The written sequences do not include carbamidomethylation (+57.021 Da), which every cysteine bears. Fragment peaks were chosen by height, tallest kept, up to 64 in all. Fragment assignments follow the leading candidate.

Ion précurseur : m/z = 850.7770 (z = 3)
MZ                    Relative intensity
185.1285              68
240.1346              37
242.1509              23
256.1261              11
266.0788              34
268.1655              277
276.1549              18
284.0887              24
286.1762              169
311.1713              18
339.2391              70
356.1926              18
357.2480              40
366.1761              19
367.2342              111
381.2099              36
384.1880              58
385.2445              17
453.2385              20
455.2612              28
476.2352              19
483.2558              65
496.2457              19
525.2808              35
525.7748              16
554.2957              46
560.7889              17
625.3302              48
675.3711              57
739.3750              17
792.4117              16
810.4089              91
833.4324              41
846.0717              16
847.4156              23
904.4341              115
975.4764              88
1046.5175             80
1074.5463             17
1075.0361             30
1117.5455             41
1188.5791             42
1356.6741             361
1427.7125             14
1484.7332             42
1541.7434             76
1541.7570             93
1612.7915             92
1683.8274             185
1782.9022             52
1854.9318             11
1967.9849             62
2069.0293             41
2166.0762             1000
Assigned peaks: 276.15 -> y2 +EK, 476.24 -> y4 +AE, 675.37 -> y6 +AK, 847.42 -> y8 +GD, 904.43 -> y9 +G, 975.48 -> y10 +A, 1046.52 -> y11 +A, 1117.55 -> y12 +A, 1188.58 -> y13 +A, 1356.67 -> y15 +PA, 1427.71 -> y16 +A, 1484.73 -> y17 +G, 1541.76 -> y18 +G, 1612.79 -> y19 +A, 1683.83 -> y20 +A, 1782.90 -> y21 +V, 1967.98 -> y24 +GGA, 2069.03 -> y25 +T, 2166.08 -> y26 +P, 185.13 -> b2 +LA, 286.18 -> b3 +T, 385.24 -> b4 +V, 1074.55 -> y26-H2O 2+, 1075.04 -> y26-NH3 2+, 268.17 -> b3-H2O, 367.23 -> b4-H2O, 357.25 -> a4, 240.13 -> APA internal, 242.15 -> AVA internal, 311.17 -> APAA internal, 384.19 -> PTGGA internal, 483.26 -> PTGGAV internal
Peptide matches:
1) LATVPTGGAVAAGGAPAAAAAGGDAKAEEK (prob. 0.99)
Error: +0.2 ppm; Explained intensity: 83%; Cleavages seen: 21 of 29; From protein: Large ribosomal subunit protein P2 (NEMVEDRAFT_v1g160310, A7RLY2); Protein positions: 62-91; Order taken from the database: L1-A2, G7-A9, P16-A17, G23-D24, A25-K26, A27-E28, E29-K30

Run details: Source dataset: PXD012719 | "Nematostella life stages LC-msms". This one is from Nematostella vectensis. Digestion of the proteins employed trypsin. The mass spectrometer used for acquisition was Q Exactive. These are deconvoluted peaks, so an ion of higher charge, the precursor included, can appear at its 1+ m/z.